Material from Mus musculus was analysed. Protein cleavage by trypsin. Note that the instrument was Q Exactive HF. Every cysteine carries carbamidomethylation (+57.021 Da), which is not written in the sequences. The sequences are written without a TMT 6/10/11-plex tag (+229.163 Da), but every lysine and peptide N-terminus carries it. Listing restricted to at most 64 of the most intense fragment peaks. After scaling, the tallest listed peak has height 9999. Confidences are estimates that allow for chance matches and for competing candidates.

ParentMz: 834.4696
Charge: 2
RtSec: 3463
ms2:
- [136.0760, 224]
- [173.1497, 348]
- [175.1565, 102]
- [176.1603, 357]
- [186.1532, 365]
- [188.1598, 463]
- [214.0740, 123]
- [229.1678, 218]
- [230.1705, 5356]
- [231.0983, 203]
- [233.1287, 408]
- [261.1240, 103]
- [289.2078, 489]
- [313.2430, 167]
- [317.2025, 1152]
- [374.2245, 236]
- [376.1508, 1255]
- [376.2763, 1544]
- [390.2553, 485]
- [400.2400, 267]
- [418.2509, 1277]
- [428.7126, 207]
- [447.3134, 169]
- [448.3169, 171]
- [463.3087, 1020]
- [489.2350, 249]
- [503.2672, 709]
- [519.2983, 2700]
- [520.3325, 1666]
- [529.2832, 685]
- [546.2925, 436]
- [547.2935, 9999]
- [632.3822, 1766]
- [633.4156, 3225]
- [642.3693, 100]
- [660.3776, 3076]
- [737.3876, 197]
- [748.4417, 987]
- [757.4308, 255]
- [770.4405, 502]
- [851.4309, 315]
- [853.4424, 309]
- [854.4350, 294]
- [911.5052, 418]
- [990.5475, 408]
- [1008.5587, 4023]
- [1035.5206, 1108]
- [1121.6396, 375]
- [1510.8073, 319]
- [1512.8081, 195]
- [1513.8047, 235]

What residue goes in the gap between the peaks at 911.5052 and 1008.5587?
It works out to 97.0535, which fits proline (P) (residue mass 97.0528).

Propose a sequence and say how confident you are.
- STEIPYDLGSK - 0.99

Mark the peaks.
376.28 (y1); 463.31 (y2); 520.33 (y3); 633.42 (y4); 748.44 (y5); 911.51 (y6); 1008.56 (y7); 1121.64 (y8); 317.20 (b1); 418.25 (b2); 547.29 (b3); 660.38 (b4); 757.43 (b5); 1035.52 (b7); 990.55 (y7-H2O); 400.24 (b2-H2O); 529.28 (b3-H2O); 642.37 (b4-H2O); 289.21 (a1); 390.26 (a2); 519.30 (a3); 632.38 (a4); 231.10 (int. TE); 233.13 (int. PY-CO); 261.12 (int. PY); 376.15 (int. PYD); 489.24 (int. IPYD); 136.08 (Y immonium); 230.17 (cleaved tag)